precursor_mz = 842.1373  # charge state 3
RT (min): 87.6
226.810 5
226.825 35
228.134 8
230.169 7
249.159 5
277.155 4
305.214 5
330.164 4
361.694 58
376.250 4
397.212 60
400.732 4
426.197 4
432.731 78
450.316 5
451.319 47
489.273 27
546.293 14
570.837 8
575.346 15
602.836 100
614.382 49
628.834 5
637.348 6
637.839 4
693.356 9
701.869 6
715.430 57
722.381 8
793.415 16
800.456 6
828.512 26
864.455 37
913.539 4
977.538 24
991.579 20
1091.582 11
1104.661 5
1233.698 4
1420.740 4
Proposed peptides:
  (tmtpro)-AAQM(ox)AALNLSEIYLTYK(tmtpro), probability 99%
Modified residues: a TMTpro tag on the N-terminus, oxidation on M4 and a TMTpro tag on K17
Share of listed intensity explained: 46%
Bond coverage: 14 of 16
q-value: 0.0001
From protein: Uncharacterized protein (Bd2030, Q6MLI0)
Location: 135-151
Protein's organism: Bdellovibrio bacteriovorus
Measured neutral mass: 2523.390 Da
Order not fixed by the main ion series: A2-Q3, L9-S10
Fragment assignments: 715.43 = y3, 614.38 = y2, 451.32 = y1, 864.46 = b6, 828.51 = y4, 977.54 = b7, 991.58 = y5, 793.42 = b5, 575.35 = b3, 1091.58 = b8, 722.38 = b4, 228.13 = int. LN, 800.46 = b6-CH4SO, 305.21 = whole tag, 249.16 = int. IY-CO, 1104.66 = y6, 330.16 = int. LSE, 913.54 = b7-CH4SO, 1233.70 = y7, 1420.74 = b11, 277.16 = int. IY, 376.25 = b1

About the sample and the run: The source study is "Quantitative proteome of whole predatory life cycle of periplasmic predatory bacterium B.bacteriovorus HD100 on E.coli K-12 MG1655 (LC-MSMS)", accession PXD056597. The sample derives from Bdellovibrio bacteriovorus HD100. Protein cleavage by trypsin. Instrument | Orbitrap Fusion Lumos.